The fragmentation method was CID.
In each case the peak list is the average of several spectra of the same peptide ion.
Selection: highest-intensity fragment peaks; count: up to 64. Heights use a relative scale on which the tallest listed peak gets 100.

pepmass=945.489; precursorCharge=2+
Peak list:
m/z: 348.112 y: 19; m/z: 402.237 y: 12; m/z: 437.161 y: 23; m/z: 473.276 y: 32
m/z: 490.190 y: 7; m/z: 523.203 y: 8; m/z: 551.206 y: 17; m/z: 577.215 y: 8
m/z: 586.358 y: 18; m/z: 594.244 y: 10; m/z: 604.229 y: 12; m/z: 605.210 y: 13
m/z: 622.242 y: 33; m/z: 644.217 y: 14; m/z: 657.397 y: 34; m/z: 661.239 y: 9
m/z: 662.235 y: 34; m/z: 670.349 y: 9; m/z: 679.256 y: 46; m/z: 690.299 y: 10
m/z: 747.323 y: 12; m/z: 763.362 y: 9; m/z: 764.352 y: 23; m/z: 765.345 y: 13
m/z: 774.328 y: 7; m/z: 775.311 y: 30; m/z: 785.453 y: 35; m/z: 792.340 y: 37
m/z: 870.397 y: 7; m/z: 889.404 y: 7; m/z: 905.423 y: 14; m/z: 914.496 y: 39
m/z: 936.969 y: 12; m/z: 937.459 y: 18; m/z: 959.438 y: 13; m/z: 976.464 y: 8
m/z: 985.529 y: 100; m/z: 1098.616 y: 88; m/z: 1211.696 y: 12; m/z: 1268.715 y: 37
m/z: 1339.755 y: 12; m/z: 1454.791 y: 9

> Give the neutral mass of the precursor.
1888.963 Da, i.e. (m/z − 1.00728) × 2.

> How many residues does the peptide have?
Residues: 18.

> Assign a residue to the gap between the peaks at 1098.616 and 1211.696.
Peak-to-peak difference 113.080; matches leucine or isoleucine (L/I), residue mass 113.084.

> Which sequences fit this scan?
DSYANAGIIAEQAIAQVR, very high, 99%

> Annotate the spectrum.
* 348.11 = b3-H2O
* 402.24 = y3
* 437.16 = b4
* 473.28 = y4
* 523.20 = a5
* 551.21 = b5
* 586.36 = y5
* 594.24 = a6
* 604.23 = b6-H2O
* 605.21 = b6-NH3
* 622.24 = b6
* 657.40 = y6
* 661.24 = b7-H2O
* 662.24 = b7-NH3
* 679.26 = b7
* 764.35 = a8
* 765.35 = a8 13C
* 774.33 = b8-H2O
* 775.31 = b8-NH3
* 785.45 = y7
* 792.34 = b8
* 905.42 = b9
* 914.50 = y8
* 936.97 = precursor-NH3(2+)
* 937.46 = precursor-NH3(2+) 13C
* 959.44 = b10-NH3
* 976.46 = b10
* 985.53 = y9
* 1098.62 = y10
* 1211.70 = y11
* 1268.72 = y12
* 1339.76 = y13